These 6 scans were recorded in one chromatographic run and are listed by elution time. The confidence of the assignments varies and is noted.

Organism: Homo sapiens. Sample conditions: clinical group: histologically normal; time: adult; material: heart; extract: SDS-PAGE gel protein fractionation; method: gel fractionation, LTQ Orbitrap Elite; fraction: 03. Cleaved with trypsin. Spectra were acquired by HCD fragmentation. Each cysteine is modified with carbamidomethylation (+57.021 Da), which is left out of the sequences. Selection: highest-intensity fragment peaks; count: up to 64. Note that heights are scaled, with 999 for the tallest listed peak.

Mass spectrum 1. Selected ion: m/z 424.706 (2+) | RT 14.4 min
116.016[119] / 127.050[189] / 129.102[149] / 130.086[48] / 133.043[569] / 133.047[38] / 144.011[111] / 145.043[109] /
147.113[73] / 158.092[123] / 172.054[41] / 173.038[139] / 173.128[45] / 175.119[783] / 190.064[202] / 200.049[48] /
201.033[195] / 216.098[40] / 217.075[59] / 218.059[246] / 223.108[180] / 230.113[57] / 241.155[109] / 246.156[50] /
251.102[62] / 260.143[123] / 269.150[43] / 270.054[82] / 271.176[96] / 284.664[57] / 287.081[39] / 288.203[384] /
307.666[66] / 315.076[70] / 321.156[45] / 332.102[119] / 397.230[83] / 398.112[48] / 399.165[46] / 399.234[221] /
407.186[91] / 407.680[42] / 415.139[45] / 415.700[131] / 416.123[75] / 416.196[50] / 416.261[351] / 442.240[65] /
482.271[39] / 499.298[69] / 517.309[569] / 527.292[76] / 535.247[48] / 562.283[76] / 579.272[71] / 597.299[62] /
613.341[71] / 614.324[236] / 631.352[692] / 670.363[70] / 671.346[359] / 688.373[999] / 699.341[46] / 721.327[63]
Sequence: CGNTQLR - 0.99
Modifications: only the fixed ones
Calculated monoisotopic mass: 847.3970 Da
Explained intensity: 69%
Cleavages seen: 6 of 6
Protein's organism: Homo sapiens
Peaks accounted for: 175.12 is y1 | 288.20 is y2 | 416.26 is y3 | 517.31 is y4 | 631.35 is y5 | 688.37 is y6 | 218.06 is b2 | 332.10 is b3 | 158.09 is y1-NH3 | 271.18 is y2-NH3 | 399.23 is y3-NH3 | 499.30 is y4-H2O | 613.34 is y5-H2O | 614.32 is y5-NH3 | 307.67 is y5-NH3++ | 670.36 is y6-H2O | 671.35 is y6-NH3 | 200.05 is b2-H2O | 315.08 is b3-NH3 | 415.14 is b4-H2O | 416.12 is b4-NH3 | 133.04 is a1 | 190.06 is a2 | 415.70 is p-H2O++ | 416.20 is p-NH3++ | 216.10 is int(NT) | 230.11 is int(TQ)

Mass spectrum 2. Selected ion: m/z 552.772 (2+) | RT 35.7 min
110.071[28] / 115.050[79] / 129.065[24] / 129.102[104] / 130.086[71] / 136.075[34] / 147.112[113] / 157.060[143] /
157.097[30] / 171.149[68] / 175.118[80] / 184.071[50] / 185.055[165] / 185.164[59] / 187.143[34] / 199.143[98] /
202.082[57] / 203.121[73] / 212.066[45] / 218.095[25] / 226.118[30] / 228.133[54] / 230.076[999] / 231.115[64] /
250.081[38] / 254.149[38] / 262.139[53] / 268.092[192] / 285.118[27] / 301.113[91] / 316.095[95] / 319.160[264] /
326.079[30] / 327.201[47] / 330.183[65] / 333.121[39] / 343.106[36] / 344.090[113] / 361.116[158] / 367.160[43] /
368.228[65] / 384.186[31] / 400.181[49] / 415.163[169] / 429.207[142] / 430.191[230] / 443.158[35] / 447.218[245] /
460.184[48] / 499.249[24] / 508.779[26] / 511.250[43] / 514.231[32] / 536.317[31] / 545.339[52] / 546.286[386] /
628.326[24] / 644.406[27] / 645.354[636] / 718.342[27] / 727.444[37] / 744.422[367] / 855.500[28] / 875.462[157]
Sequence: NN[Deamidated]MVVVQGDK - 0.65; alternatively N[Deamidated]NMVVVQGDK - 0.35
Too few site-determining ions to place the modification firmly.
Protein's organism: Homo sapiens
Peaks accounted for under the best match: 147.11 is y1 | 262.14 is y2 | 319.16 is y3 | 447.22 is y4 | 546.29 is y5 | 645.35 is y6 | 744.42 is y7 | 875.46 is y8 | 230.08 is b2 | 361.12 is b3 | 460.18 is b4 | 129.10 is y1-H2O | 130.09 is y1-NH3 | 429.21 is y4-H2O | 430.19 is y4-NH3 | 628.33 is y6-NH3 | 212.07 is b2-H2O | 343.11 is b3-H2O | 344.09 is b3-NH3 | 443.16 is b4-NH3 | 202.08 is a2 | 333.12 is a3 | 171.15 is int(VV-CO) | 199.14 is int(VV) | 203.12 is int(MV-CO) | 228.13 is int(VQ) | 231.12 is int(MV) | 301.11 is int(QGD) | 327.20 is int(VVQ) | 330.18 is int(MVV) | 400.18 is int(VQGD)

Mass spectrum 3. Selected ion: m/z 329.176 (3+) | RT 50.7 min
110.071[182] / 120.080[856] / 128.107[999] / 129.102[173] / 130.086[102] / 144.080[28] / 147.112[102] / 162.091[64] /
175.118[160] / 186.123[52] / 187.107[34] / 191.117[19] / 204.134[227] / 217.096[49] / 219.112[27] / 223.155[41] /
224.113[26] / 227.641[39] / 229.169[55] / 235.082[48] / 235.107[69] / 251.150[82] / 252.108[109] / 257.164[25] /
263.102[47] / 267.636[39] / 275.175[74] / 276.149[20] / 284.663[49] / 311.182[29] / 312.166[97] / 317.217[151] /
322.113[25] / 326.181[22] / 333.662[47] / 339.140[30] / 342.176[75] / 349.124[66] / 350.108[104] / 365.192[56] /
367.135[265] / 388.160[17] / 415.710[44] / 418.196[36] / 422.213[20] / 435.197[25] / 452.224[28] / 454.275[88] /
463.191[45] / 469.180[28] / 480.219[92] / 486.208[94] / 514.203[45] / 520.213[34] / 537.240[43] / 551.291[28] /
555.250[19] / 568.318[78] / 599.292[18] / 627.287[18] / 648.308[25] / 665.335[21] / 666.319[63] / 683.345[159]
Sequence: [Acetyl]-LFDNHLGK - 0.99
Modifications: acetylation on the N-terminus
Calculated monoisotopic mass: 984.5029 Da
Explained intensity: 78%
Cleavages seen: 7 of 7
Protein's organism: Homo sapiens
Peaks accounted for: 147.11 is y1 | 204.13 is y2 | 317.22 is y3 | 454.28 is y4 | 227.64 is y4++ | 568.32 is y5 | 284.66 is y5++ | 683.35 is y6 | 342.18 is y6++ | 415.71 is y7++ | 418.20 is b3 | 129.10 is y1-H2O | 130.09 is y1-NH3 | 186.12 is y2-H2O | 187.11 is y2-NH3 | 551.29 is y5-NH3 | 276.15 is y5-NH3++ | 665.34 is y6-H2O | 666.32 is y6-NH3 | 333.66 is y6-NH3++ | 128.11 is a1 | 275.18 is a2 | 223.16 is int(HL-CO) | 224.11 is int(NH-CO) | 235.11 is int(FD-CO) | 251.15 is int(HL) | 252.11 is int(NH) | 263.10 is int(FD) | 365.19 is int(NHL) | 367.14 is int(DNH) | 422.21 is int(NHLG) | 480.22 is int(DNHL) | 514.20 is int(FDNH) | 110.07 is imm. H | 120.08 is imm. F

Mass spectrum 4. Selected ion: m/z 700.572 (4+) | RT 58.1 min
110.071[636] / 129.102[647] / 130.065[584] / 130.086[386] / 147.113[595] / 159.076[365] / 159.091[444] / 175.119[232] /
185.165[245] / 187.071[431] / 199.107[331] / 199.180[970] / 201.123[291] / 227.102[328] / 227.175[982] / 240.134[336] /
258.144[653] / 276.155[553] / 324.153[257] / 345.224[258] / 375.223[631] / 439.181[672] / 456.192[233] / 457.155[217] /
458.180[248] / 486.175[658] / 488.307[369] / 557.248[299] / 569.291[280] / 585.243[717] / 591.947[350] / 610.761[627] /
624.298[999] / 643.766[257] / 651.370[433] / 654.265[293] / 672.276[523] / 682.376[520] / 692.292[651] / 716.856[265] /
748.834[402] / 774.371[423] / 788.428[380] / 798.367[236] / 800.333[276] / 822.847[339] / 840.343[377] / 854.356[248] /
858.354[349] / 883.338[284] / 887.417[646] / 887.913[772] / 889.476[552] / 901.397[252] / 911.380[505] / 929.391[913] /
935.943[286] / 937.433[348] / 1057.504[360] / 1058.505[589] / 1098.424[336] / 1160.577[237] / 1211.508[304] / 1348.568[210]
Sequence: TSCHVSWAPPEN[Deamidated]DGGSQVTHYIVEK - 0.95
Modifications: deamidation on N12
Calculated monoisotopic mass: 2798.2606 Da
Explained intensity: 62%
Cleavages seen: 15 of 24
Protein's organism: Homo sapiens
Peaks accounted for: 147.11 is y1 | 276.16 is y2 | 375.22 is y3 | 488.31 is y4 | 651.37 is y5 | 788.43 is y6 | 889.48 is y7 | 716.86 is y13++ | 774.37 is y14++ | 887.42 is y16++ | 591.95 is y16+++ | 935.94 is y17++ | 624.30 is y17+++ | 486.18 is b4 | 585.24 is b5 | 672.28 is b6 | 858.35 is b7 | 929.39 is b8 | 129.10 is y1-H2O | 130.09 is y1-NH3 | 258.14 is y2-H2O | 654.27 is b6-H2O | 840.34 is b7-H2O | 911.38 is b8-H2O | 456.19 is b8-H2O++ | 458.18 is a4 | 557.25 is a5 | 901.40 is a8 | 199.11 is int(PE-CO) | 201.12 is int(VT) | 227.10 is int(PE) | 324.15 is int(PPE) | 439.18 is int(PPEN[Deamidated]) | 457.16 is int(PEN[Deamidated]D) | 110.07 is imm. H | 159.09 is imm. W | 887.91 is y16++ isotope

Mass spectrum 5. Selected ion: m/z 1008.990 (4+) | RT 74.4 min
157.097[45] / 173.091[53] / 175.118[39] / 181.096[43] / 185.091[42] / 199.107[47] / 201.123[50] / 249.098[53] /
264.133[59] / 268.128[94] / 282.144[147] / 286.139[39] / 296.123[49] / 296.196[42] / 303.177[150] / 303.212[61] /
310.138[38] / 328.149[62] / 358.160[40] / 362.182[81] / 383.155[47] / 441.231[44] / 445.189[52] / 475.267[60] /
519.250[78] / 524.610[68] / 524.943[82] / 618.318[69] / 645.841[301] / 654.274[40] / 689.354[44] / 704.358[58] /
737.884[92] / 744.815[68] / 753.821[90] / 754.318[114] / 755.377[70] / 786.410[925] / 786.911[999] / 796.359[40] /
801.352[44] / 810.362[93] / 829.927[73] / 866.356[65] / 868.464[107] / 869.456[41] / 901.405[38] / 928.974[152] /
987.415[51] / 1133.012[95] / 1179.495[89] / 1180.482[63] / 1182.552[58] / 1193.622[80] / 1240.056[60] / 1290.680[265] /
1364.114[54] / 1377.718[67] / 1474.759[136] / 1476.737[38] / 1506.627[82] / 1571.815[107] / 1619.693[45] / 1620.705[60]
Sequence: AEN[Deamidated]EAGVGHPSEPTEILSIEDPTSPPSPPLDLHVTDAGR - 0.90
Modifications: deamidation on N3
Calculated monoisotopic mass: 4031.9236 Da
Explained intensity: 84%
Cleavages seen: 17 of 38
Protein's organism: Homo sapiens
Peaks accounted for: 175.12 is y1 | 303.18 is y3 | 519.25 is y5 | 618.32 is y6 | 755.38 is y7 | 868.46 is y8 | 1193.62 is y11 | 1290.68 is y12 | 645.84 is y12++ | 1377.72 is y13 | 689.35 is y13++ | 1474.76 is y14 | 737.88 is y14++ | 1571.82 is y15 | 786.41 is y15++ | 524.61 is y15+++ | 829.93 is y16++ | 928.97 is y18++ | 866.36 is b9 | 1179.50 is b12 | 1506.63 is b15 | 753.82 is b15++ | 810.36 is b16++ | 654.27 is b7-H2O | 744.82 is b15-H2O++ | 801.35 is b16-H2O++ | 901.41 is b18-H2O++ | 173.09 is a2 | 157.10 is int(GV) | 181.10 is int(PT-H2O) | 185.09 is int(PS) | 199.11 is int(PT) | 201.12 is int(LS) | 264.13 is int(SPP-H2O) | 268.13 is int(PTS-H2O) | 282.14 is int(SPP) | 286.14 is int(PTS) | 310.14 is int(EPT-H2O) | 328.15 is int(EPT) | 358.16 is int(IED) | 441.23 is int(PTEI) | 445.19 is int(SIED) | 524.94 is y15+++ isotope | 754.32 is b15++ isotope | 786.91 is y15++ isotope

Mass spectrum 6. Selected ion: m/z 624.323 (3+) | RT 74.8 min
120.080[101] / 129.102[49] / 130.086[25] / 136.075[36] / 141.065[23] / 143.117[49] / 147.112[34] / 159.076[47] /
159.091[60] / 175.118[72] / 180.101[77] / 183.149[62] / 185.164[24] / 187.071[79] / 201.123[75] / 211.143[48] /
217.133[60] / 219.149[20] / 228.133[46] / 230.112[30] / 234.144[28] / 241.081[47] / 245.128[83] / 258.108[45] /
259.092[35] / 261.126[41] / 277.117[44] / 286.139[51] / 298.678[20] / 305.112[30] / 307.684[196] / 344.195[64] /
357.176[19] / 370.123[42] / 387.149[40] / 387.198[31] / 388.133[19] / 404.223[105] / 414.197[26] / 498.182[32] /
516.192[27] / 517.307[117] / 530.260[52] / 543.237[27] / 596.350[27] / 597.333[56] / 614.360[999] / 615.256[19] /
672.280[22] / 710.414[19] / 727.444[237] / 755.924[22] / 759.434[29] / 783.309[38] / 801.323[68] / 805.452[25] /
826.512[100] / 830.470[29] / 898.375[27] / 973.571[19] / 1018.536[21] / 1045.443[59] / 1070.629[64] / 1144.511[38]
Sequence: GEVQEEEPFVLPLTQR - 0.99
Modifications: none
Calculated monoisotopic mass: 1869.9472 Da
Explained intensity: 80%
Cleavages seen: 13 of 15
Protein's organism: Homo sapiens
Peaks accounted for: 175.12 is y1 | 404.22 is y3 | 517.31 is y4 | 614.36 is y5 | 307.68 is y5++ | 727.44 is y6 | 826.51 is y7 | 973.57 is y8 | 1070.63 is y9 | 187.07 is b2 | 286.14 is b3 | 414.20 is b4 | 543.24 is b5 | 672.28 is b6 | 801.32 is b7 | 898.38 is b8 | 1045.44 is b9 | 1144.51 is b10 | 387.20 is y3-NH3 | 596.35 is y5-H2O | 597.33 is y5-NH3 | 298.68 is y5-H2O++ | 710.41 is y6-NH3 | 783.31 is b7-H2O | 159.08 is a2 | 183.15 is int(LP-CO) | 211.14 is int(LP) | 217.13 is int(PF-CO) | 228.13 is int(VQ) | 230.11 is int(TQ) | 241.08 is int(EE-H2O) | 245.13 is int(PF) | 258.11 is int(QE) | 259.09 is int(EE) | 344.20 is int(PFV) | 357.18 is int(EVQ) | 370.12 is int(EEE-H2O) | 387.15 is int(QEE) | 388.13 is int(EEE) | 516.19 is int(QEEE) | 120.08 is imm. F